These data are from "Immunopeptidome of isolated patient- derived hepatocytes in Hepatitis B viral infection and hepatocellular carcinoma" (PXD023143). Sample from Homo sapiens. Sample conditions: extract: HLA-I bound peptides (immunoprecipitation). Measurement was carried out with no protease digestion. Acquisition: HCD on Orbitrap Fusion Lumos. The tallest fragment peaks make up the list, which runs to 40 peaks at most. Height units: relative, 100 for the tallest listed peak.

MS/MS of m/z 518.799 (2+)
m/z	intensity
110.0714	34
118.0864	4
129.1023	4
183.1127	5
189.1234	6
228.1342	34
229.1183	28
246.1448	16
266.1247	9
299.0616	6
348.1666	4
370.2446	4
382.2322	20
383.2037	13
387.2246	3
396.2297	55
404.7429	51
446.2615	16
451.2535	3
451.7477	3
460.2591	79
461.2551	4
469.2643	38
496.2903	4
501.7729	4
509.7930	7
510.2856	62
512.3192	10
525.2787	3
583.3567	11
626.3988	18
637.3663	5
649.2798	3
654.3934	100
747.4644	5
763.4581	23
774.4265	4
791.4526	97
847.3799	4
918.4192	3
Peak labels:
110.0714  Imm-H
118.0864  y1
228.1342  y2-H2O
229.1183  y2-NH3
246.1448  y2
266.1247  int(HQ)
383.2037  y3
387.2246  b7-H2O^2+
396.2297  b7^2+
451.2535  b8-H2O^2+
451.7477  b8-NH3^2+
460.2591  b8^2+
496.2903  y4
509.7930  parent-H2O^2+
510.2856  parent-NH3^2+
626.3988  a6
637.3663  b6-NH3
654.3934  b6
763.4581  a7
774.4265  b7-NH3
791.4526  b7
Assignment: RLEAAIHQV
Posterior probability: 99%
PTMs: none
Molecular formula: C45H77N15O13
Calculated mass: 1035.5825 Da
Explained intensity: 75%
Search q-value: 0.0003
From protein: Uncharacterized protein KIAA1755 (KIAA1755, Q5JYT7)
Organism: Homo sapiens
Neutral mass: 1035.583 Da